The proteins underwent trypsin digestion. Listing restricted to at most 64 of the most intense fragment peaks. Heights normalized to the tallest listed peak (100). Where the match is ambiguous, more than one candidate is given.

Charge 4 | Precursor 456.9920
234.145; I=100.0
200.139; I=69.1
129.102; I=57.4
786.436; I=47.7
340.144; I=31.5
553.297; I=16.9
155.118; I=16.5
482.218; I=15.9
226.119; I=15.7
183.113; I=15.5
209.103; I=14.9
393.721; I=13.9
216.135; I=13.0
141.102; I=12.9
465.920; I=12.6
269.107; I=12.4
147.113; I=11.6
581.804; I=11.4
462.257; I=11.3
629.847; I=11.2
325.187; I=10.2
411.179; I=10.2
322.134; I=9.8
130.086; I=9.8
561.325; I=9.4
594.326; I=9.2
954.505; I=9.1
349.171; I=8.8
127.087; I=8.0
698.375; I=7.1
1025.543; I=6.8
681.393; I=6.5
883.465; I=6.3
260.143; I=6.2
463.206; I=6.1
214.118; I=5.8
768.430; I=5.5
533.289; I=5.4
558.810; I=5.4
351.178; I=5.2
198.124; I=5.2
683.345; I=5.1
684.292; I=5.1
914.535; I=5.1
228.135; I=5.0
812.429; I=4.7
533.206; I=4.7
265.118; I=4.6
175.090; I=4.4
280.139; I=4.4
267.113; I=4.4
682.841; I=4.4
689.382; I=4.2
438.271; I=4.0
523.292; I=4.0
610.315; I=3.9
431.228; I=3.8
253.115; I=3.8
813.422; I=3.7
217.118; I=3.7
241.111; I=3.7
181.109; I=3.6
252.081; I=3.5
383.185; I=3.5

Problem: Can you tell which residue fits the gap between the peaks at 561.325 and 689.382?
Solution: The gap is 128.057, which matches glutamine (Q), residue mass 128.059.

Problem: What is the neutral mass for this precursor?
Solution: The expression (m/z − 1.00728) × 4 evaluates to 1823.939 Da.

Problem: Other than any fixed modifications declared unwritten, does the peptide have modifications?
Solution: No modifications to list.

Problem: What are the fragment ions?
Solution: y1 +K (147.113); y2 +S (234.145); y3 +D (349.171); y3^2 (175.090); y4 +L (462.257); y5 +V (561.325); y6 +Q (689.382); y7 +P (786.436); y7^2 (393.721); y8 +K (914.535); y9^2 +M (523.292); y10^2 +A (558.810); y11^2 +A (594.326); y12^2 +A (629.847); y13^2 +H (698.375); y13^3 (465.920); b2 +NI (228.135); y1-H2O (129.102); y1-NH3 (130.086); y2-H2O (216.135); y2-NH3 (217.118); y7-H2O (768.430); a2 (200.139); HA-CO internal (181.109); PQ-CO internal (198.124); HA internal (209.103); AAA internal (214.118); PQ internal (226.119); MH-CO internal (241.111); MK internal (260.143); MH internal (269.107); HAA internal (280.139); PQV internal (325.187); AMH internal (340.144); HAAA internal (351.178); AMHA internal (411.179); PQVL internal (438.271); PQVLD internal (553.297)

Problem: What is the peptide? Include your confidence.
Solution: NIAMHAAAMKPQVLDSK (prob. 99%)

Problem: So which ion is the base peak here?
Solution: The peak at m/z 234.145 is assigned to y2, which represents the last 2 residues (SK), charge 1+.